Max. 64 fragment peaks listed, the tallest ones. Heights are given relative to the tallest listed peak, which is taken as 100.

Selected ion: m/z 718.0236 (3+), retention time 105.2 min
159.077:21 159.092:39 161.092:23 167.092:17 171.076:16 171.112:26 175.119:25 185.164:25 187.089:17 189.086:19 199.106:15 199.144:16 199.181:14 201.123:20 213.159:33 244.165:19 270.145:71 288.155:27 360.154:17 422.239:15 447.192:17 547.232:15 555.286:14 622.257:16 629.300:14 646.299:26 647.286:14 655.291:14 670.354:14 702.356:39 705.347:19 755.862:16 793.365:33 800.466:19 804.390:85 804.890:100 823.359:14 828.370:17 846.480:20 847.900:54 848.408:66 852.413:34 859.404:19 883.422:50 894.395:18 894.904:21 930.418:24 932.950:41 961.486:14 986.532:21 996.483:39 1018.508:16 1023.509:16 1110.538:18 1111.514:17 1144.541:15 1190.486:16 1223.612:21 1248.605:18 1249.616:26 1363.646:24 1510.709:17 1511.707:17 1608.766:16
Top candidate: TSVVASPFDFDE[+57.0215]AESLRPK (likely, 80%) / TSVVASPFDFDEAE[+57.0215]SLRPK (unlikely, 5%)
Precursor neutral mass: 2151.049 Da
Peaks accounted for for the leading candidate: 244.165 y2; 800.466 y7; 986.532 y8; 1248.605 y10; 1363.646 y11; 1510.709 y12; 755.862 y12++; 804.390 y13++; 847.900 y14++; 883.422 y15++; 932.950 y16++; 189.086 b2; 288.155 b3; 171.076 b2-H2O; 270.145 b3-H2O; 161.092 a2; 360.154 internal PFD; 804.890 y13++ M+1; 848.408 y14++ M+1; 1249.616 y10 M+1; 1511.707 y12 M+1

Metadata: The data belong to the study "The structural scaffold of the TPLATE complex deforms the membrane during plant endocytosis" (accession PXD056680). The sample was obtained from Arabidopsis thaliana. Protease: trypsin.